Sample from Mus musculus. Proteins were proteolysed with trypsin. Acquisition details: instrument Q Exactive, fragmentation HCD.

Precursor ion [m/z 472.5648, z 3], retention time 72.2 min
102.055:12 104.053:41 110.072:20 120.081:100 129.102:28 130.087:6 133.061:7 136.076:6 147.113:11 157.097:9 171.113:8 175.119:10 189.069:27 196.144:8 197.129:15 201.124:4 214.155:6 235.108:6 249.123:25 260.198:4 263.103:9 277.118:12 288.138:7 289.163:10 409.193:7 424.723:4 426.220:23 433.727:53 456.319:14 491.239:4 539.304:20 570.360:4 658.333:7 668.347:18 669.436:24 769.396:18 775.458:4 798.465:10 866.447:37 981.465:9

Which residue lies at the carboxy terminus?
R, arginine.

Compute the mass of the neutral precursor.
That works out to 1414.673 Da: (m/z − 1.00728) × 3.

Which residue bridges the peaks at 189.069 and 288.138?
Subtraction gives 99.069, which matches the residue mass of valine (V) (99.068).

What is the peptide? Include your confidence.
MGVFDPTEIHNR
P(correct): 0.99

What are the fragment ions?
y1 (175.119), y2 (289.163), y3 (426.220), y4 (539.304), y5 (668.347), y6 (769.396), y7 (866.447), y7²⁺ (433.727), y8 (981.465), y8²⁺ (491.239), b2 (189.069), b3 (288.138), y3-NH3 (409.193), y7-H2O²⁺ (424.723), int. GV-CO (129.102), int. GV (157.097), int. FD-CO (235.108), int. FD (263.103), Imm-E (102.055), Imm-M (104.053), Imm-H (110.072), Imm-F (120.081)

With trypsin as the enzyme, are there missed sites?
No.

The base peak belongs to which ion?
The m/z 120.081 peak is Imm-F, meaning the immonium ion of phenylalanine.